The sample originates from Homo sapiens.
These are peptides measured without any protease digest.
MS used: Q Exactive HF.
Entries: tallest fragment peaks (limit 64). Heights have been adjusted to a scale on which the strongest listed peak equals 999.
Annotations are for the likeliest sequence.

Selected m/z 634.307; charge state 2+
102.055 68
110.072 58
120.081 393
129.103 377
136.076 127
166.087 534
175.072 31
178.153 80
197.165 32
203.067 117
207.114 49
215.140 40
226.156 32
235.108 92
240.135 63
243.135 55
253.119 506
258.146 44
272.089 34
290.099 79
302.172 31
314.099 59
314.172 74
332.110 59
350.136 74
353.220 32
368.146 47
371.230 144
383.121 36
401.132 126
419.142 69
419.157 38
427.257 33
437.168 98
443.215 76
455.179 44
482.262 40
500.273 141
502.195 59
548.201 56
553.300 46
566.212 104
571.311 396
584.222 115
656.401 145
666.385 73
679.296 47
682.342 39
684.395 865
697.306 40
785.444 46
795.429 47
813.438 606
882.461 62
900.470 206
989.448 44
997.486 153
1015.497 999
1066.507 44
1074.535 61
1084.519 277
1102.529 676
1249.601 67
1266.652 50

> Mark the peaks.
166.087 [y1 +F] | 253.119 [y2 +S] | 368.146 [y3 +D] | 455.179 [y4 +S] | 584.222 [y5 +E] | 697.306 [y6 +I] | 258.146 [b2 +KE] | 371.230 [b3 +I] | 500.273 [b4 +E] | 571.311 [b5 +A] | 684.395 [b6 +I] | 813.438 [b7 +E] | 900.470 [b8 +S] | 1015.497 [b9 +D] | 1102.529 [b10 +S] | 235.108 [y2-H2O] | 350.136 [y3-H2O] | 437.168 [y4-H2O] | 566.212 [y5-H2O] | 679.296 [y6-H2O] | 240.135 [b2-H2O] | 353.220 [b3-H2O] | 482.262 [b4-H2O] | 553.300 [b5-H2O] | 666.385 [b6-H2O] | 795.429 [b7-H2O] | 882.461 [b8-H2O] | 997.486 [b9-H2O] | 1084.519 [b10-H2O] | 656.401 [a6] | 785.444 [a7] | 1074.535 [a10] | 175.072 [int(SD-CO)] | 203.067 [int(SD)] | 215.140 [int(EI-CO)] | 243.135 [int(EI)] | 272.089 [int(SDS-H2O)] | 290.099 [int(SDS)] | 314.099 [int(ESD-H2O)] | 314.172 [int(IEA)] | 332.110 [int(ESD)] | 419.142 [int(ESDS)] | 427.257 [int(IEAI)] | 443.215 [int(EIEA)] | 102.055 [imm. E] | 120.081 [imm. F]

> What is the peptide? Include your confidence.
KEIEAIESDSF [0.99]

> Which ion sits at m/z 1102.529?
The peak at m/z 1102.529 is b10: the first 10 residues (KEIEAIESDS), charge 1+.

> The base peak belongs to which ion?
That's b9 at m/z 1015.497, in other words the first 9 residues (KEIEAIESD), charge 1+.